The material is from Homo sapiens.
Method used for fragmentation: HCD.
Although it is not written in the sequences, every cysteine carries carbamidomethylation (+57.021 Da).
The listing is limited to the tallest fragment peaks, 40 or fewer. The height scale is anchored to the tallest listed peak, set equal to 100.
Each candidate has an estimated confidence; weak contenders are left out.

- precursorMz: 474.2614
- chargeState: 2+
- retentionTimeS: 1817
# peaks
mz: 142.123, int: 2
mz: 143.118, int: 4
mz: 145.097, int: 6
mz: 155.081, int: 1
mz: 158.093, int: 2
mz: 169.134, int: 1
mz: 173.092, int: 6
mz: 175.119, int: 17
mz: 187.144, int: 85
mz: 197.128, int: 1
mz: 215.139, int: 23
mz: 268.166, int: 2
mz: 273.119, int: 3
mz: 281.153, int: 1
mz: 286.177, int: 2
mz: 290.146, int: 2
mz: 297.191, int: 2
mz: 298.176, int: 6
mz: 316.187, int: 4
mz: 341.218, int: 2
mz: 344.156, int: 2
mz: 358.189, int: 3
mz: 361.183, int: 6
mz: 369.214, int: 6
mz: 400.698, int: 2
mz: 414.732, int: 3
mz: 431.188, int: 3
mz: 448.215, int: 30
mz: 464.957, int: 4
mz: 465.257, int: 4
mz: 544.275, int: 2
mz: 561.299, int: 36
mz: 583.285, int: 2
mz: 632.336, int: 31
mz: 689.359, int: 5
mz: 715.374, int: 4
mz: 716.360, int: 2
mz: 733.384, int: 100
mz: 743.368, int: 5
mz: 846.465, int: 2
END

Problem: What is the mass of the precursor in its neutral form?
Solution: 946.508 Da, obtained as 2 × (m/z − 1.00728).

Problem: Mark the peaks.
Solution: 175.119 -> y1; 290.146 -> y2; 361.183 -> y3; 448.215 -> y4; 561.299 -> y5; 281.153 -> y5++; 632.336 -> y6; 733.384 -> y7; 846.465 -> y8; 215.139 -> b2; 316.187 -> b3; 158.093 -> y1-NH3; 273.119 -> y2-NH3; 344.156 -> y3-NH3; 431.188 -> y4-NH3; 544.275 -> y5-NH3; 715.374 -> y7-H2O; 716.360 -> y7-NH3; 358.189 -> y7-H2O++; 414.732 -> y8-H2O++; 197.128 -> b2-H2O; 298.176 -> b3-H2O; 369.214 -> b4-H2O; 187.144 -> a2; 465.257 -> parent-H2O++; 145.097 -> internal-TA-CO; 155.081 -> internal-TA-H2O; 173.092 -> internal-TA; 268.166 -> internal-LTA-H2O; 286.177 -> internal-LTA

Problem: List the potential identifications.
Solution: {"TLTALSADR": "99%"}

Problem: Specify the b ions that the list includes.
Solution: b2 and b3.

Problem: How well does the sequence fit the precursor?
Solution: Theoretical m/z 474.2615; mass error -0.1 ppm.